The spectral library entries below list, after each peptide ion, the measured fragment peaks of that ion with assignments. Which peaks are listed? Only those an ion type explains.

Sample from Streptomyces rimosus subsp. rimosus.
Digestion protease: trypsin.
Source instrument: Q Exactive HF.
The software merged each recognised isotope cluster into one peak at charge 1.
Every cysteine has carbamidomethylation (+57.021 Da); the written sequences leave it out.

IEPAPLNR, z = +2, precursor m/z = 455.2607
mz=70.066 int=0.53 Imm-P
mz=84.045 int=0.02 Imm-E-H2O
mz=86.097 int=0.86 Imm-L/I
mz=102.056 int=0.06 Imm-E
mz=112.087 int=0.03 Imm-R-NH3
mz=141.103 int=0.31 internal PA-CO
mz=158.093 int=0.01 y1-NH3
mz=169.098 int=0.29 internal PA
mz=175.120 int=0.14 y1
mz=183.150 int=0.11 internal PL-CO
mz=211.145 int=0.06 internal PL
mz=215.140 int=0.42 a2
mz=243.135 int=0.19 b2
mz=272.135 int=0.03 y2-NH3
mz=285.673 int=0.02 y5^2
mz=289.162 int=0.03 y2
mz=325.188 int=0.02 internal PLN
mz=340.188 int=0.01 b3
mz=402.248 int=0.03 y3
mz=482.275 int=0.07 y4-NH3
mz=499.301 int=1.00 y4
mz=570.338 int=0.15 y5
mz=650.366 int=0.02 y6-NH3
mz=667.390 int=0.95 y6
Chance of being right: 99%